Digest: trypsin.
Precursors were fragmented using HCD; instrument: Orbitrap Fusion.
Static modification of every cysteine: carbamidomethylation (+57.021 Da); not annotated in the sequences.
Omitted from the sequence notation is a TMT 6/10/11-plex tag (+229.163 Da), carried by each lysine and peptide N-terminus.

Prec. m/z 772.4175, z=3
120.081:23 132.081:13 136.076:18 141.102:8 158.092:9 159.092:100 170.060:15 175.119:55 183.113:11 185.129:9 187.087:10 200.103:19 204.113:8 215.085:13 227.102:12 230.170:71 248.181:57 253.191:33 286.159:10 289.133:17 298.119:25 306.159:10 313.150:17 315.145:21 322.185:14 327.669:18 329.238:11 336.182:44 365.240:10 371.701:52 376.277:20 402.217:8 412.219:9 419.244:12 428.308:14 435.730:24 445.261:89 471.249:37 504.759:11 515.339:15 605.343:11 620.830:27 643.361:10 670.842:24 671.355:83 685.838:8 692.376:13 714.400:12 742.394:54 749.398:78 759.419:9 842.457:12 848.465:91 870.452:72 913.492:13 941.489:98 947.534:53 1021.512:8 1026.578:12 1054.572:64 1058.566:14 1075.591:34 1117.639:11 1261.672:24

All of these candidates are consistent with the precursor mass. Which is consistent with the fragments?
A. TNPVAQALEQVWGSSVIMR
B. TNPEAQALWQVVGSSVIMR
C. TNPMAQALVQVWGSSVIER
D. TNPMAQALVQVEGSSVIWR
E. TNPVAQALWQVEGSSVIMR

Option B. Matched b and y ions by option: 7 for A, 16 for B, 2 for C, 2 for D and 7 for E.

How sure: very high
Fragment annotation:
159.092	immonium W
941.489	b7
848.465	y8
445.261	b2
671.355	b4
749.398	y7
870.452	b6
230.170	cleaved tag
1054.572	b8
175.119	y1
742.394	b5
947.534	y9
1075.591	y10
1261.672	y11
315.145	internal-WQ
200.103	internal-AQ
289.133	y2-NH3
1058.566	y10-NH3
692.376	y6
913.492	a7
227.102	internal-PE
842.457	a6
714.400	y13-H2O++
1026.578	a8
419.244	y3
605.343	y5
643.361	a4
306.159	y2
185.129	internal-AL
158.092	y1-NH3
402.217	y3-NH3